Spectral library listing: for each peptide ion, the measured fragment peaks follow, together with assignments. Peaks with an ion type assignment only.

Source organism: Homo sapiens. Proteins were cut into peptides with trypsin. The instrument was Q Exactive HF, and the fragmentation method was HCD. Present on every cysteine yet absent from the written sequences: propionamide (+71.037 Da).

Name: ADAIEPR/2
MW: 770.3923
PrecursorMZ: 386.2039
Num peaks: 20
70.07 79 immonium P
84.04 14 immonium E-H2O
86.10 100 immonium L/I
88.04 6 immonium D
102.06 10 immonium E
112.09 5 immonium R-NH3
157.13 18 int. AI-CO
158.09 5 y1-NH3
159.08 35 a2
175.12 58 y1
185.13 9 int. AI
187.07 47 b2
255.15 12 y2-NH3
257.65 4 y4²⁺
258.11 18 b3
272.17 88 y2
401.21 36 y3
514.30 34 y4
585.34 59 y5
700.37 14 y6
Reliability: very strong

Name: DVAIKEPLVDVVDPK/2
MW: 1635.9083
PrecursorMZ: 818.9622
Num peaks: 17
129.10 80 y1-H2O
147.11 12 y1
187.11 16 a2
215.10 32 b2
226.16 13 y2-H2O
244.17 100 y2
286.14 80 b3
371.23 9 a4
399.23 15 b4
413.24 12 int. VDVV
425.24 6 b8-NH3²⁺
638.35 8 b6-H2O
656.36 27 b6
981.56 42 y9
1110.61 23 y10
1238.71 21 y11
1393.76 17 b13
Reliability: very strong